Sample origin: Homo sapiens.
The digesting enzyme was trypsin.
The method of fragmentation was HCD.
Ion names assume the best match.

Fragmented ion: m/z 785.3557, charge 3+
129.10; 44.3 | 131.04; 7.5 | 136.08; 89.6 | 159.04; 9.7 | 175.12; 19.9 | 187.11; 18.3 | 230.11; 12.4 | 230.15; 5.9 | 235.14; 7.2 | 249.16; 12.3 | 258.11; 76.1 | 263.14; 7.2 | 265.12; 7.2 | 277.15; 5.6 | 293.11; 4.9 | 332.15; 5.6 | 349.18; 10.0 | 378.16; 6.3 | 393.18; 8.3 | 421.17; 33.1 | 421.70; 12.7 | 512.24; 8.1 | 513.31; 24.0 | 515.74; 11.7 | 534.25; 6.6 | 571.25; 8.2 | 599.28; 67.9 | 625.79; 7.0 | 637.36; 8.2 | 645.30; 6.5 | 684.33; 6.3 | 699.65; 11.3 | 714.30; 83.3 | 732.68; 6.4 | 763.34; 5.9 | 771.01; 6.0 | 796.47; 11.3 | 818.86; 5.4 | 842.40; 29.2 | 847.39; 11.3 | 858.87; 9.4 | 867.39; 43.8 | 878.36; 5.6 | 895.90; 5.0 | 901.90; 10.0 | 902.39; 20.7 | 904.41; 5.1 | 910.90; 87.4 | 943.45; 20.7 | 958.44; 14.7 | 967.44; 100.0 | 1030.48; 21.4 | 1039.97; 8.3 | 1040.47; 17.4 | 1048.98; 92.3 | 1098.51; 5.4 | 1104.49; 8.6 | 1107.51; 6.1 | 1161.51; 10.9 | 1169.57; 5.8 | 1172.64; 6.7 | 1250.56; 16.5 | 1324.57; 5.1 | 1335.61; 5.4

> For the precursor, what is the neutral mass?
2353.045 Da, which is the difference m/z − 1.00728 multiplied by 3.

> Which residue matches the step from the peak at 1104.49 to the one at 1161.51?
A gap of 57.02 fits glycine (G), residue mass 57.02.

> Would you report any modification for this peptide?
Yes. Mods: carbamylation on the N-terminus.

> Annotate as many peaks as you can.
a1 at 131.04, imm(Y) at 136.08, b1 at 159.04, y1 at 175.12, a2 at 230.11, internal-TK at 230.15, internal-VY-CO at 235.14, internal-YL-CO at 249.16, b2 at 258.11, internal-VY at 263.14, internal-YL at 277.15, y3-NH3 at 332.15, y3 at 349.18, a3 at 393.18, b3 at 421.17, y7++ at 421.70, y4 at 512.24, y9++ at 515.74, b4 at 534.25, y5 at 599.28, y11++ at 625.79, y17+++ at 645.30, y18+++ at 699.65, y6 at 714.30, y19+++ at 732.68, y14++ at 818.86, y7 at 842.40, y15-NH3++ at 858.87, y15++ at 867.39, y16-H2O++ at 901.90, y16-NH3++ at 902.39, y16++ at 910.90, y8 at 943.45, y17-H2O++ at 958.44, y17++ at 967.44, y9 at 1030.48, y18-H2O++ at 1039.97, y18-NH3++ at 1040.47, y18++ at 1048.98, y19++ at 1098.51, b9 at 1104.49, b10 at 1161.51, y11 at 1250.56, b11 at 1324.57

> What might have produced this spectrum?
[Carbamyl]-DVYLSPRDDGYSTKDSYSSR
Certainty: 99%
Could also be: nothing close